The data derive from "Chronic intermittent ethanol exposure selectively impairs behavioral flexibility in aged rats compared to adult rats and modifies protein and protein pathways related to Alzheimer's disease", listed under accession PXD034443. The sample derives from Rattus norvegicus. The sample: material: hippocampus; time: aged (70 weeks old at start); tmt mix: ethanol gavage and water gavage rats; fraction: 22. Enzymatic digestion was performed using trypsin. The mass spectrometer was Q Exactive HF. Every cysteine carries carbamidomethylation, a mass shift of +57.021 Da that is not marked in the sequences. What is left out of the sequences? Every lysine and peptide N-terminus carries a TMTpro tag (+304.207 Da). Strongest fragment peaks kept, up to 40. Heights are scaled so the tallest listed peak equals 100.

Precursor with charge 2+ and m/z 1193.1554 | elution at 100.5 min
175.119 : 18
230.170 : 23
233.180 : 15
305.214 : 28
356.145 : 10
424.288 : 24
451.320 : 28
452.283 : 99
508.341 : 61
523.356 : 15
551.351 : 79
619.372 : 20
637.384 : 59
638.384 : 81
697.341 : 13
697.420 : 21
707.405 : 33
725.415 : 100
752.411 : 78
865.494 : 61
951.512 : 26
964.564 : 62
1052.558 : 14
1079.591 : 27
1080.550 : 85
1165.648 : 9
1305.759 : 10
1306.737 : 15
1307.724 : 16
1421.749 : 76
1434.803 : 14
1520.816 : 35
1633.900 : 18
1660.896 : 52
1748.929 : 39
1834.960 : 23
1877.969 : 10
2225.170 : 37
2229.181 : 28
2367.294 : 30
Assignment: FVSSPEEILDVIDEGK 99%
Mods: only the fixed ones; Chemical formula: C95[13C]14H175N19[15N]4O35; Error: -0.4 ppm; Intensity explained: 87%; Bond coverage: 13 of 15; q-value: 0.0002; Observed mass: 2384.296 Da; Residues the ladder does not order: P5-E6
Matched peaks:
305.214 → intact tag
356.145 → internal PEE
424.288 → a1
451.320 → y1
452.283 → b1
508.341 → y2
523.356 → a2
551.351 → b2
619.372 → y3-18
637.384 → y3
638.384 → b3
697.341 → internal PEEILD
697.420 → a4
707.405 → b4-18
725.415 → b4
752.411 → y4
865.494 → y5
951.512 → b6
964.564 → y6
1052.558 → a7
1079.591 → y7
1080.550 → b7
1305.759 → y9
1421.749 → b10
1434.803 → y10
1520.816 → b11
1633.900 → b12
1660.896 → y12
1748.929 → b13
1834.960 → y14
1877.969 → b14